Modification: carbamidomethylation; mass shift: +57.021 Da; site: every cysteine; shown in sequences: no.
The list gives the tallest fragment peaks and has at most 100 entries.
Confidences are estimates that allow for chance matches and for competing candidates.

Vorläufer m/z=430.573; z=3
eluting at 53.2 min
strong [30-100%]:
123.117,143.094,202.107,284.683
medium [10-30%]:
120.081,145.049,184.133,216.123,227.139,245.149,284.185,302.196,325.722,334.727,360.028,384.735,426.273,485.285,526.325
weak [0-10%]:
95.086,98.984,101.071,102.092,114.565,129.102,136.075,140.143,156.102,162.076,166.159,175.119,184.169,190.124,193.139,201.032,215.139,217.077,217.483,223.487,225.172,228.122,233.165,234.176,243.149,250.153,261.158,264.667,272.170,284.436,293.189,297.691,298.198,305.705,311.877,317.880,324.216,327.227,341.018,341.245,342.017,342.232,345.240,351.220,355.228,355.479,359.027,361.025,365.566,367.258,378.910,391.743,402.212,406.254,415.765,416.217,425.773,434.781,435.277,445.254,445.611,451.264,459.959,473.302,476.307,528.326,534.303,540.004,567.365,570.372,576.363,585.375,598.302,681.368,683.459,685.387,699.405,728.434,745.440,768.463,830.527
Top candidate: GCEIFIGKLPR (prob. 0.90)
Molecular formula: C58H96N16O15S | Calculated monoisotopic mass: 1288.6962 Da | Intensity explained: 5% | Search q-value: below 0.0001 | Protein: APOBEC1 complementation factor (A1cf, Q5YD48) | Species: Mus musculus
Fragment ions: imm. F (120.08); y1 (175.12); y2 (272.17); y6²⁺ (342.23); y7²⁺ (415.77); y5 (570.37); y6 (683.46); y7 (830.53)

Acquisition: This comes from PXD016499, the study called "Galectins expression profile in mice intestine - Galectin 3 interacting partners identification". The specimen is from Mus musculus. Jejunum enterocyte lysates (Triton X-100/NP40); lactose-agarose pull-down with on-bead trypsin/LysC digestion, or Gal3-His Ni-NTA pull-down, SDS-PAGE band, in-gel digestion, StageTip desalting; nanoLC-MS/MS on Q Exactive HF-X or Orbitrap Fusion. Sample details: strain: C57BL/6; material: jejunum enterocytes. Proteins were proteolysed with trypsin. MS/MS fragmentation: HCD.